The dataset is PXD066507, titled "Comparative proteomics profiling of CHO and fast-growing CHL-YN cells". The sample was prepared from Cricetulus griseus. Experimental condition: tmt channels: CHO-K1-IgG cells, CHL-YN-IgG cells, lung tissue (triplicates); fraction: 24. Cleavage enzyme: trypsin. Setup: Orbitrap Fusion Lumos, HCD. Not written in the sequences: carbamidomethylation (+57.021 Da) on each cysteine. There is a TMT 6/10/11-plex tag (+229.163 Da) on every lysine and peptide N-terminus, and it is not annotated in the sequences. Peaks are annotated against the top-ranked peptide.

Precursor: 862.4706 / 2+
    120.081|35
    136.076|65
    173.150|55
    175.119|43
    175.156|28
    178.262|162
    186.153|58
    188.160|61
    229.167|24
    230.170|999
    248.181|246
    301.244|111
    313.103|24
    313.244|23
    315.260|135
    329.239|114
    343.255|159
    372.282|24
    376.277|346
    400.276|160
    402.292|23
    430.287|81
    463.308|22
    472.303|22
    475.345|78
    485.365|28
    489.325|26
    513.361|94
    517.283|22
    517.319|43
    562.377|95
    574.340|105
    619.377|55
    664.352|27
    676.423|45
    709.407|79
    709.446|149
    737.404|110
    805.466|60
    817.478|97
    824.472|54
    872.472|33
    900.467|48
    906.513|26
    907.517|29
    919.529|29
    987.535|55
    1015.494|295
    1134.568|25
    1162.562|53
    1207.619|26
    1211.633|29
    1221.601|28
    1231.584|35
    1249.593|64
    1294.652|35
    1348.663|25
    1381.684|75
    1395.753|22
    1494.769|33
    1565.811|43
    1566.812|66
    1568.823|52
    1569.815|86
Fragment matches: y1 (376.28) | y2 (475.35) | y3 (562.38) | y4 (709.45) | y5 (824.47) | y6 (987.54) | y8 (1207.62) | y9 (1294.65) | y10 (1381.68) | b1 (343.26) | b2 (430.29) | b3 (517.32) | b4 (574.34) | b5 (737.40) | b6 (900.47) | b7 (1015.49) | b8 (1162.56) | b9 (1249.59) | b10 (1348.66) | b9-H2O (1231.58) | a1 (315.26) | a2 (402.29) | a3 (489.33) | a5 (709.41) | a6 (872.47) | a8 (1134.57) | a9 (1221.60) | immonium F (120.08) | immonium Y (136.08) | tag ion (230.17)
Proposed sequence: LSSGYYDFSVK
Reliability: 0.99
Close rivals: n/a
Mods: only the fixed ones
Chemical formula: C75[13C]8H124N14[15N]2O23
Calculated mass: 1722.9234 Da
Precursor mass error: +1.9 ppm
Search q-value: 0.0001
Further peaks fit a co-eluting peptide: VALYETPTGWK (2+), giving b2 (400.28) | b3 (513.36) | y3 (619.38) | b4 (676.42) | b5 (805.47) | y5 (817.48) | b6 (906.51)